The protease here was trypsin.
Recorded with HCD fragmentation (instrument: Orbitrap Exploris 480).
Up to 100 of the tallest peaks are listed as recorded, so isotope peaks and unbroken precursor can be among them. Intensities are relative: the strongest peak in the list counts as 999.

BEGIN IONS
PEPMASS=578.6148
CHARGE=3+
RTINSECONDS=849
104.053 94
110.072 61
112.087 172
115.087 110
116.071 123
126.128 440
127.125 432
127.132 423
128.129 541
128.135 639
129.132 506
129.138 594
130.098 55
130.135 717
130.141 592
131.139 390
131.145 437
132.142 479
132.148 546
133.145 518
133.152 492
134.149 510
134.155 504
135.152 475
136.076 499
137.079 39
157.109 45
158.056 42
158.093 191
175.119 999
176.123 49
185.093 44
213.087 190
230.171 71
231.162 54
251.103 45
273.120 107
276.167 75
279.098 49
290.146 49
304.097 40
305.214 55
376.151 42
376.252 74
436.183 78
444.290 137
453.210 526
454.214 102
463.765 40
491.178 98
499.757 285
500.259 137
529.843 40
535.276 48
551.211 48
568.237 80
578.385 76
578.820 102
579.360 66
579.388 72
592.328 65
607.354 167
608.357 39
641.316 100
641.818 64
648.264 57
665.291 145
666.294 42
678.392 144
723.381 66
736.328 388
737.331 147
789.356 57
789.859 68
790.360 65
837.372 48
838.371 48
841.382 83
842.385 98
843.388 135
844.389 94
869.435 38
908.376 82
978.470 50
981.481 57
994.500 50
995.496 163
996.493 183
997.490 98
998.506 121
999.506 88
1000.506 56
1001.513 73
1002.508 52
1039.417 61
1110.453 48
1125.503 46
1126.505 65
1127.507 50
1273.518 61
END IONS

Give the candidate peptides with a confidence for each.
  (+304.21)-RYAMGDAPDYDR: 99%

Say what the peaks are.
y1 (175.119), y2 (290.146), y3 (453.210), y4 (568.237), y5 (665.291), y6 (736.328), y8 (908.376), y9 (1039.417), y10 (1110.453), y11 (1273.518), b1^2 (231.162), b6 (998.506), b6^2 (499.757), b7^2 (535.276), b9^2 (641.316), y1-18 (157.109), y1-17 (158.093), y2-17 (273.120), y3-17 (436.183), y4-17 (551.211), y5-17 (648.264), b2-17 (607.354), b3-17 (678.392), b6-17 (981.481), internal PD-28 (185.093), internal PD (213.087), internal DY-28 (251.103), internal DY (279.098), internal MGD (304.097), internal PDY (376.151), internal PDYD (491.178), immonium M (104.053), immonium R-17 (112.087), immonium Y (136.076), tag ion (305.214), reporter ion (126.128), reporter ion (127.125), reporter ion (127.132), reporter ion (128.129), reporter ion (128.135), reporter ion (129.132), reporter ion (129.138), reporter ion (130.135), reporter ion (130.141), reporter ion (131.139), reporter ion (131.145), reporter ion (132.142), reporter ion (132.148), reporter ion (133.145), reporter ion (133.152), reporter ion (134.149), reporter ion (134.155), reporter ion (135.152), immonium Y M+1 (137.079), y1 M+1 (176.123), y3 M+1 (454.214), b6^2 M+1 (500.259), b2-17 M+1 (608.357), b9^2 M+1 (641.818), y5 M+1 (666.294), y6 M+1 (737.331), b6 M+1 (999.506), b6 M+2 (1000.506)